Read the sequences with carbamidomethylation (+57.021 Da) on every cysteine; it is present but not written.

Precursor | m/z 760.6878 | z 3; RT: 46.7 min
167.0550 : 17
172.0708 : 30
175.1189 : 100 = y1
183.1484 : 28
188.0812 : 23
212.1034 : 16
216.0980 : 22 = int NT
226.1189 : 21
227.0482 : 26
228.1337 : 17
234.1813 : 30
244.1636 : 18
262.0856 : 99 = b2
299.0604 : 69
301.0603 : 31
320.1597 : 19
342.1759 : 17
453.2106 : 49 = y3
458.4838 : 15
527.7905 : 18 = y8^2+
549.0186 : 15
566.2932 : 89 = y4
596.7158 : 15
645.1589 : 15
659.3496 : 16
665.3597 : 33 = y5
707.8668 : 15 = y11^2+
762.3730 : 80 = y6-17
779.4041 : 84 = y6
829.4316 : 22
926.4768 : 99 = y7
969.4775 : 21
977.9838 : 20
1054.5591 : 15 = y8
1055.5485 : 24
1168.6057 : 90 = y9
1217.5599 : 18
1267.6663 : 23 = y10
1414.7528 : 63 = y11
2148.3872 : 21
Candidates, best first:
1. TCNTM[+15.9949]NQFVNKFNVLYDR (prob. 0.99)
Modified residues: oxidation on M5 | Formula: C98H150N28O31S2 | Precursor mass error: -2.1 ppm | Organism: Homo sapiens | Neutral mass: 2279.042 Da

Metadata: The sample was taken from Homo sapiens. Sample conditions: material: lung tissue; clinical group: lung squamous cell carcinoma tumor; method: label-free LC-MS/MS, Q Exactive, basic reversed-phase fractionation; fraction: bRPLC fraction 02. Digestion protease: trypsin. Which fragmentation method? HCD.